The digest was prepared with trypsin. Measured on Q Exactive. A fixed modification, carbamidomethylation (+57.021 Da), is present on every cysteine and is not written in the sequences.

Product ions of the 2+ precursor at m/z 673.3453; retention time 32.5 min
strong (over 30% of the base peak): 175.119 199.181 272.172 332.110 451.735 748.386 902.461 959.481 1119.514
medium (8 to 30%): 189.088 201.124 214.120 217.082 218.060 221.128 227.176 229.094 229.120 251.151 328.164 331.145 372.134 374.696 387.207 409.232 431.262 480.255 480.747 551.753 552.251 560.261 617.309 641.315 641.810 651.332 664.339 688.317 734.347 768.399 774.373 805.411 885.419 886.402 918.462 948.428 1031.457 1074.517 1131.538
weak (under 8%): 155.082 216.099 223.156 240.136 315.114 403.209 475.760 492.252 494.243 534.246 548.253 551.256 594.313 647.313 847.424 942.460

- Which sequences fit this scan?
  LLCGPGPGNAHPR
ID confidence: almost certain, 99%

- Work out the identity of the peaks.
  175.119 -> y1, 272.172 -> y2, 409.232 -> y3, 594.313 -> y5, 651.332 -> y6, 748.386 -> y7, 374.696 -> y7++, 805.411 -> y8, 403.209 -> y8++, 902.461 -> y9, 451.735 -> y9++, 959.481 -> y10, 1119.514 -> y11, 560.261 -> y11++, 227.176 -> b2, 387.207 -> b3, 1074.517 -> b11, 942.460 -> y10-NH3, 551.753 -> y11-NH3++, 199.181 -> a2, 664.339 -> precursor-H2O++, 155.082 -> int(GP), 218.060 -> int(CG), 315.114 -> int(CGP), 331.145 -> int(LCG), 372.134 -> int(CGPG), 552.251 -> y11-NH3++ iso1

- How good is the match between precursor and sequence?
  That is an error of +2.9 ppm, since the calculated m/z is 673.3433.

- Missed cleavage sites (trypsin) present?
  No.

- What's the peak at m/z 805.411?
  The ion at m/z 805.411 is y8, corresponding to the last 8 residues (GPGNAHPR), charge 1+.

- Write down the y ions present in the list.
  y1, y2, y3, y5, y6, y7, y8, y9, y10 and y11.